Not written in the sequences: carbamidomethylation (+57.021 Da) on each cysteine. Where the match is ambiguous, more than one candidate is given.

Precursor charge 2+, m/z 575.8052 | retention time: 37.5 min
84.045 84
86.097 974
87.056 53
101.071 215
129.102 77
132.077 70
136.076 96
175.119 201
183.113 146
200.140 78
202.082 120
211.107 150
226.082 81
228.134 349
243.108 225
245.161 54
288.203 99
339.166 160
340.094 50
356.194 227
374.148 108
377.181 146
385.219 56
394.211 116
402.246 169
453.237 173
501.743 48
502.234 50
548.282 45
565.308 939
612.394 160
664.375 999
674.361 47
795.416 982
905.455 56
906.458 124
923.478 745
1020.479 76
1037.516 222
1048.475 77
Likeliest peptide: INQMVYNLR 0.99
Molecular formula: C50H83N15O14S
Share of listed intensity explained: 84%
Protein's organism: Sordaria macrospora
Precursor neutral mass: 1149.596 Da
Annotation: 664.375 is y5, 795.416 is y6, 86.097 is imm L/I, 565.308 is y4, 923.478 is y7, 228.134 is b2, 356.194 is b3, 243.108 is NQ internal, 1037.516 is y8, 101.071 is imm Q, 175.119 is y1, 402.246 is y3, 339.166 is b3-NH3, 211.107 is b2-NH3, 377.181 is VYN internal, 906.458 is y7-NH3, 374.148 is NQM internal, 288.203 is y2, 136.076 is imm Y, 84.045 is imm Q-NH3, 200.140 is a2, 385.219 is y3-NH3, 87.056 is imm N, 548.282 is y4-NH3

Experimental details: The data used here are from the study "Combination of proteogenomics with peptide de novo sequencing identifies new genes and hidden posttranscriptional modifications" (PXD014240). Species sampled: Sordaria macrospora. Proteolysis: trypsin.